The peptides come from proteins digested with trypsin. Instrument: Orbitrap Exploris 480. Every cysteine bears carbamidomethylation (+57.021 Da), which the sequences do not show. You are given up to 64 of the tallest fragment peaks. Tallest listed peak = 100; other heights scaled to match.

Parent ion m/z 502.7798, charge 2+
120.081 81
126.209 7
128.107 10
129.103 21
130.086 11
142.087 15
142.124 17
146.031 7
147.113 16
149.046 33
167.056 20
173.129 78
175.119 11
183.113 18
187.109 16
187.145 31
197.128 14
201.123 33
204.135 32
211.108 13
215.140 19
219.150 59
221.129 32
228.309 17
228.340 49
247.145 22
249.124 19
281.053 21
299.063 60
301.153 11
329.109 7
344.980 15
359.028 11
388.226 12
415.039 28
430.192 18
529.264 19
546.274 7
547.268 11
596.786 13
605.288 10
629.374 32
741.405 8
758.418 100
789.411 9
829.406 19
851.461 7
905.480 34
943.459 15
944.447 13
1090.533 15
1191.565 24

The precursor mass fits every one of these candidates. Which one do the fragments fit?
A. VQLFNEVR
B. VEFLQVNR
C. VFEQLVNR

The answer is C, VFEQLVNR. Matched b and y ions stand at 2 for A, 4 for B and 6 for C.

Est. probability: 98%
Annotation: imm(F) (120.081), y(1) (175.119), a(2) (219.150), b(2) (247.145), y(3) (388.226), y(5) (629.374), y(6) (758.418), y(7) (905.480)